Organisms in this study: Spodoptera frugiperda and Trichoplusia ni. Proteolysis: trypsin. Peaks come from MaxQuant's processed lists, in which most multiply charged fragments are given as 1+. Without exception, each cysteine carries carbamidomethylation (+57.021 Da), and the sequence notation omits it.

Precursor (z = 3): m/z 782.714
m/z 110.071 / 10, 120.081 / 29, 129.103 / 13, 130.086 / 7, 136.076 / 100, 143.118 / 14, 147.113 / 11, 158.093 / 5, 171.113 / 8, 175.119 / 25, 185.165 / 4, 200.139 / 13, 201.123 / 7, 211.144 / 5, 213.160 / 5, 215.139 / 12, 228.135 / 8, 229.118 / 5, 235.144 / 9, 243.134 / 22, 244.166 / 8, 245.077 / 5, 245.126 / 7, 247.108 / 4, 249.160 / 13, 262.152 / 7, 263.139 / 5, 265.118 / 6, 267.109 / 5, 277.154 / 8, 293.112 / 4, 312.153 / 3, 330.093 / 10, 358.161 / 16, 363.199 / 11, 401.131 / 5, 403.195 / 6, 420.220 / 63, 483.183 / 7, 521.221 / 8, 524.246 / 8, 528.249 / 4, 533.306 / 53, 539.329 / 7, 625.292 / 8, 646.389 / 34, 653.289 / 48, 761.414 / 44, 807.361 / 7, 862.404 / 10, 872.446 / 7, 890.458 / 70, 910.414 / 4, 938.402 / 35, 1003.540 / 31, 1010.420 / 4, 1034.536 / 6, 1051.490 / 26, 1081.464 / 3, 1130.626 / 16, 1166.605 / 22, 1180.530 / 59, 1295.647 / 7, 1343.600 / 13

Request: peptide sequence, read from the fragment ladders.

For the precursor at m/z 782.714 in charge state 3+, the neutral mass is 2345.120 Da.

We read the y series from the C-terminus, starting from water plus a proton (19.018):
y1 175.119: +156.101 = R
y2 262.152: +87.033 = S
y3 363.199: +101.047 = T
y4 420.220: +57.021 = G
y5 533.306: +113.086 = L/I
y6 646.389: +113.083 = L/I
y7 761.414: +115.025 = D
y8 890.458: +129.044 = E
y9 1003.540: +113.082 = L/I
y10 1166.605: +163.065 = Y
y11 1295.647: +129.042 = E
From the end of the y ladder to the whole peptide (MH+): 1050.48 = a gap that this step does not resolve

Here is the b series, read from the N-terminus and starting from a proton (1.007):
b2 171.113: +170.106 = possibly A + V, or G + L/I
b? 524.246: +353.133 = a gap that this step does not resolve
b? 653.289: +129.043 = E
b? 807.361: +154.072 = possibly G + P
b? 938.402: +131.041 = M
b? 1051.490: +113.088 = L/I
b? 1180.530: +129.040 = E
b? 1343.600: +163.070 = Y

Result: [170.106][353.133]E[154.072]MLEYLEDLLGTSR, incomplete where a mass is shown. L = Leu or Ile.

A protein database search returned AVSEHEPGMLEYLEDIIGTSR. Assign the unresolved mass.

Gap 170.106 -> AV (170.106)
Gap 353.133 -> SEH (353.134)
Gap 154.072 -> PG (154.074)
The peptide's calculated mass is 2345.121 Da.

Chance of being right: 99%
Assignments:
- y1+, 175.119
- y2+, 262.152
- y3+, 363.199
- y4+, 420.220
- y5+, 533.306
- y6+, 646.389
- y7+, 761.414
- y8+, 890.458
- y9+, 1003.540
- y10+, 1166.605
- y11+, 1295.647
- b2+, 171.113
- b5+, 524.246
- b6+, 653.289
- b8+, 807.361
- b9+, 938.402
- b10+, 1051.490
- b11+, 1180.530
- b12+, 1343.600
- y1-NH3+, 158.093
- y2-NH3+, 245.126
- y4-NH3+, 403.195
- y8-H2O+, 872.446
- a2+, 143.118
- a6+, 625.292
- a9+, 910.414
- internal DI-CO, 201.123
- internal LE-CO, 215.139
- internal DI, 229.118
- internal LE, 243.134
- internal ED, 245.077
- internal YL-CO, 249.160
- internal EY-CO, 265.118
- internal EH, 267.109
- internal YL, 277.154
- internal EY, 293.112
- internal LED, 358.161
- internal SEHE, 483.183
- internal YLED, 521.221
- internal PGMLE, 528.249
- Imm-H, 110.071
- Imm-Y, 136.076